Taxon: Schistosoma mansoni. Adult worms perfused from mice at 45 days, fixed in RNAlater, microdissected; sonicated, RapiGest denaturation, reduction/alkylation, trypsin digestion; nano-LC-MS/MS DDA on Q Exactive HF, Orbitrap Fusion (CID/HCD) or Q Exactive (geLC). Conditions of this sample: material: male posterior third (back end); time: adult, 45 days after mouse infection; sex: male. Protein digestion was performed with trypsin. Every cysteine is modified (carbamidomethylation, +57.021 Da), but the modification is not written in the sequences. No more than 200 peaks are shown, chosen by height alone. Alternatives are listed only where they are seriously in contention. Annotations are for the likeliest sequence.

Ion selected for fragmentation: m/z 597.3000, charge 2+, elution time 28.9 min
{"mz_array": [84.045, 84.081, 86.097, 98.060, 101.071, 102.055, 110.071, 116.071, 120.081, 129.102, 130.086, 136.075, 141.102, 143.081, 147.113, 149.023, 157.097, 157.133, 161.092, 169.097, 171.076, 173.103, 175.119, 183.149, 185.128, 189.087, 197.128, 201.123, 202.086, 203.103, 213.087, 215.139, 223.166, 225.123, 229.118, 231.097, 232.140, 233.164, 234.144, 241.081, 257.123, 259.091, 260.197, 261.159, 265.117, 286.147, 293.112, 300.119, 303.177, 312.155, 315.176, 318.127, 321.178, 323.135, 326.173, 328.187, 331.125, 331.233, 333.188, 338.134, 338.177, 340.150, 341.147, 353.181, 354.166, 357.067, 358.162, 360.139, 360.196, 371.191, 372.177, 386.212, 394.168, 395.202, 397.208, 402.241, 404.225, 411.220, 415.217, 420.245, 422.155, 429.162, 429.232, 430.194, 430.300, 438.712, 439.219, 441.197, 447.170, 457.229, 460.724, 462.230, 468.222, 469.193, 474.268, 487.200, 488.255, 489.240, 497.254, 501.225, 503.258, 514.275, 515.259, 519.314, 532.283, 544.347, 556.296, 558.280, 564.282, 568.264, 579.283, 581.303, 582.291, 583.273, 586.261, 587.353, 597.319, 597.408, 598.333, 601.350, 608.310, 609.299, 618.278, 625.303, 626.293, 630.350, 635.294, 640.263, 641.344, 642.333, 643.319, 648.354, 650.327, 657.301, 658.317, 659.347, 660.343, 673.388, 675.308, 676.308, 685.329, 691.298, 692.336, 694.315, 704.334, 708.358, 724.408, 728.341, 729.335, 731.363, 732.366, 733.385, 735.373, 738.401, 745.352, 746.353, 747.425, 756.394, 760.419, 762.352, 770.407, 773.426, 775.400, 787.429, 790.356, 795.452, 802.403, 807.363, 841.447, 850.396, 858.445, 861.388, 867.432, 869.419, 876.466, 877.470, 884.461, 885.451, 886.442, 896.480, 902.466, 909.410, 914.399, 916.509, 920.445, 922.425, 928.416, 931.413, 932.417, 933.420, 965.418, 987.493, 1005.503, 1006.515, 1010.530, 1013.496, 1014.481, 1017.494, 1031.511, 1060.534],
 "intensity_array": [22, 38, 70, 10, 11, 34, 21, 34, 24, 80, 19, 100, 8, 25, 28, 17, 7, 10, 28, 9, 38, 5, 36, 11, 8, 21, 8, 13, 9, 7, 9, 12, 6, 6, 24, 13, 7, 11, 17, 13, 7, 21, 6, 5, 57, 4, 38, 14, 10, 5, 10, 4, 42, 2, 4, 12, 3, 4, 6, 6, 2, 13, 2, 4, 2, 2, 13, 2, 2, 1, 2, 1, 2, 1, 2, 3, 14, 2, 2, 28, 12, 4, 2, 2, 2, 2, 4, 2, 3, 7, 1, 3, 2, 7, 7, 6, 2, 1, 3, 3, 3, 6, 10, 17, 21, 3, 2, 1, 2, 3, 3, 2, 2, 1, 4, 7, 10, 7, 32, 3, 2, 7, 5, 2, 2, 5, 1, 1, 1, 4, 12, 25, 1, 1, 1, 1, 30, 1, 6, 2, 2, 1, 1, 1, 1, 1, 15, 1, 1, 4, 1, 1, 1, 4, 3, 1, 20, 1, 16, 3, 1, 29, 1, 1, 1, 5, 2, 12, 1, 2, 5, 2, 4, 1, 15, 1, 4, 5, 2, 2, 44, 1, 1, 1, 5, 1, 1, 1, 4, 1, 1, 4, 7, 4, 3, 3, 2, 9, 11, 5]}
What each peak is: y1 at 147.11; y2 at 234.14; y3 at 321.18; y4 at 420.25; y5 at 519.31; y6 at 648.35; y7 at 747.43; y8 at 876.47; y9 at 1005.50; y9^2+ at 503.26; b2 at 189.09; b3 at 318.13; b4 at 447.17; y1-18 at 129.10; y1-17 at 130.09; y6-18 at 630.35; y9-18 at 987.49; b2-18 at 171.08; b3-18 at 300.12; b4-18 at 429.16; a2 at 161.09; VEV internal at 328.19; EEV-18 internal at 340.15; EEV internal at 358.16; TEE internal at 360.14; EVVS internal at 415.22; EVEV internal at 457.23; EEVE internal at 487.20; imm(E-18) at 84.05; imm(K-17) at 84.08; imm(E) at 102.06; y8 iso1 at 877.47; y9 iso1 at 1006.52
Hits:
1. STEEVEVVSSK - 0.99
Molecular formula: C49H84N12O22
Error: +2.6 ppm
Observed mass: 1192.585 Da